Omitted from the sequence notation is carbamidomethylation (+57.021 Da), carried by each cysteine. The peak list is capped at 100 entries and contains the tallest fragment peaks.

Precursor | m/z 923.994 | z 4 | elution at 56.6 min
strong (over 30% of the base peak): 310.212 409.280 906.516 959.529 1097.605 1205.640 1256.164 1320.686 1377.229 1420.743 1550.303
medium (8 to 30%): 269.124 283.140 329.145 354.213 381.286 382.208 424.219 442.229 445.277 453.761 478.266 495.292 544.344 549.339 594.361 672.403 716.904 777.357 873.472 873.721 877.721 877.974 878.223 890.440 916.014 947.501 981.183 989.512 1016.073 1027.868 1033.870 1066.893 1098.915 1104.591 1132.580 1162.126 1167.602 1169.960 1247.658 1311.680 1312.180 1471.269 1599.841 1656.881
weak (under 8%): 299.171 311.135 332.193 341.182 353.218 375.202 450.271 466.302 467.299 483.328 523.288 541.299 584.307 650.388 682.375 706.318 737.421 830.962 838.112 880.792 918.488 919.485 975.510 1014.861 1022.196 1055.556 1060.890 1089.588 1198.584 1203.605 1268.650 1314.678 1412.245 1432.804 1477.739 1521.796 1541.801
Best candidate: GQPVLVGTTSIETSEYLSGLLDREQLPHQVLNAK
Posterior probability: 0.99
Calculated monoisotopic mass: 3691.9421 Da
Explained intensity: 75%
Bonds covered: 24 of 33
Protein match: Protein translocase subunit SecA (secA, Q0K6N3)
Organism: Cupriavidus necator
Neutral mass: 3691.947 Da
Residues whose order the peaks leave open: G1-Q2, G19-L20, L21-D22, R23-L26, P27-H28, N32-K34
Assigned peaks: 283.14 [b3], 299.17 [internal-LNA], 310.21 [internal-PVL], 332.19 [y3], 354.21 [a4], 382.21 [b4], 409.28 [internal-PVLV], 445.28 [y4], 453.76 [y8²⁺], 466.30 [internal-PVLVG], 467.30 [a5], 495.29 [b5], 544.34 [y5], 594.36 [b6], 672.40 [y6], 716.90 [y12²⁺], 830.96 [y14²⁺], 877.72 [y32⁴⁺], 877.97 [y32⁴⁺ M+1], 878.22 [y32⁴⁺ M+2], 880.79 [y23³⁺], 906.52 [y8], 916.01 [y16²⁺], 918.49 [y24³⁺], 919.49 [precursor-H2O⁴⁺], 947.50 [y25³⁺], 959.53 [y17²⁺], 981.18 [y26³⁺], 1014.86 [y27³⁺], 1016.07 [y18²⁺], 1033.87 [y28³⁺], 1066.89 [y29³⁺], 1097.61 [y19²⁺], 1104.59 [y30³⁺], 1162.13 [y20²⁺], 1169.96 [y32³⁺], 1205.64 [y21²⁺], 1247.66 [y22-NH3²⁺], 1256.16 [y22²⁺], 1311.68 [y23-H2O²⁺], 1312.18 [y23-NH3²⁺], 1320.69 [y23²⁺], 1377.23 [y24²⁺], 1420.74 [y25²⁺], 1432.80 [y12], 1471.27 [y26²⁺], 1521.80 [y27²⁺], 1541.80 [y28-NH3²⁺], 1550.30 [y28²⁺], 1599.84 [y29²⁺]

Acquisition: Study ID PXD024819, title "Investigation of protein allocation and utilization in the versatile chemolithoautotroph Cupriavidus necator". Sampled organism(s): Cupriavidus necator H16. Sample conditions: strain: H16 (DSM 428); genome: GCA_000009285.2; material: whole cells; setting: chemostat steady state; medium: minimal medium, ammonium limitation (fructose carbon source); dilution rate: 0.20 per hour. Enzyme used for proteolysis: trypsin. These are HCD spectra acquired on Q Exactive HF.